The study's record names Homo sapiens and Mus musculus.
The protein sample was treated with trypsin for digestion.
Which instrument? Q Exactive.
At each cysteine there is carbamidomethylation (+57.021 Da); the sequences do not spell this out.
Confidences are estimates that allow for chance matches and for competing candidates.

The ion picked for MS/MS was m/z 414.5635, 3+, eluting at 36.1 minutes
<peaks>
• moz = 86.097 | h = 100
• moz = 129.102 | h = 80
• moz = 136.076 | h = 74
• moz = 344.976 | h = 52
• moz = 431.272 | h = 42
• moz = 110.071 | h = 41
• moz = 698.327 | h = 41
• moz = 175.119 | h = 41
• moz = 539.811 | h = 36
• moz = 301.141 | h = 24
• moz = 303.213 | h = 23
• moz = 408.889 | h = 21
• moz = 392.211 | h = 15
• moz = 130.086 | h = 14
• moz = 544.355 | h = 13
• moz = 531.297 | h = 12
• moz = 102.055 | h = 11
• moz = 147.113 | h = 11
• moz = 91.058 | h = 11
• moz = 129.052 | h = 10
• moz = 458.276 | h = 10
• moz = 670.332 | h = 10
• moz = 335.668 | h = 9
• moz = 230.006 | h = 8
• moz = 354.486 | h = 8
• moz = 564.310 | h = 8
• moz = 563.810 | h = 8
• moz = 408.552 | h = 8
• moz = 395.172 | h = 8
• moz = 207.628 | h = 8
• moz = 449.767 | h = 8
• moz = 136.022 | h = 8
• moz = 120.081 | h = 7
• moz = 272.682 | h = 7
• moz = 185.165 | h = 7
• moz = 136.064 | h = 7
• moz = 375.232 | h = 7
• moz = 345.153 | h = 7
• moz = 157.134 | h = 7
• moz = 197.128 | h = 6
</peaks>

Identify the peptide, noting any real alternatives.
YYRGSALQKR
ID confidence: 99%
Competing matches: n/a

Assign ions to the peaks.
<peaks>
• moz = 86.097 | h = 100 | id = immonium L/I
• moz = 129.102 | h = 80 | id = ?
• moz = 136.076 | h = 74 | id = immonium Y
• moz = 344.976 | h = 52 | id = ?
• moz = 431.272 | h = 42 | id = y3
• moz = 110.071 | h = 41 | id = ?
• moz = 698.327 | h = 41 | id = b6
• moz = 175.119 | h = 41 | id = y1
• moz = 539.811 | h = 36 | id = y9++
• moz = 301.141 | h = 24 | id = ?
• moz = 303.213 | h = 23 | id = y2
• moz = 408.889 | h = 21 | id = precursor-NH3+++
• moz = 392.211 | h = 15 | id = ?
• moz = 130.086 | h = 14 | id = ?
• moz = 544.355 | h = 13 | id = y4
• moz = 531.297 | h = 12 | id = y9-NH3++
• moz = 102.055 | h = 11 | id = ?
• moz = 147.113 | h = 11 | id = ?
• moz = 91.058 | h = 11 | id = ?
• moz = 129.052 | h = 10 | id = ?
• moz = 458.276 | h = 10 | id = y8++
• moz = 670.332 | h = 10 | id = a6
• moz = 335.668 | h = 9 | id = ?
• moz = 230.006 | h = 8 | id = ?
• moz = 354.486 | h = 8 | id = ?
• moz = 564.310 | h = 8 | id = ?
• moz = 563.810 | h = 8 | id = ?
• moz = 408.552 | h = 8 | id = ?
• moz = 395.172 | h = 8 | id = ?
• moz = 207.628 | h = 8 | id = y3-NH3++
• moz = 449.767 | h = 8 | id = y8-NH3++
• moz = 136.022 | h = 8 | id = ?
• moz = 120.081 | h = 7 | id = ?
• moz = 272.682 | h = 7 | id = y4++
• moz = 185.165 | h = 7 | id = ?
• moz = 136.064 | h = 7 | id = ?
• moz = 375.232 | h = 7 | id = ?
• moz = 345.153 | h = 7 | id = ?
• moz = 157.134 | h = 7 | id = ?
• moz = 197.128 | h = 6 | id = ?
</peaks>

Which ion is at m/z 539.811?
The signal at m/z 539.811 is annotated y9++: the last 9 residues (YRGSALQKR), charge 2+.

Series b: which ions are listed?
b6.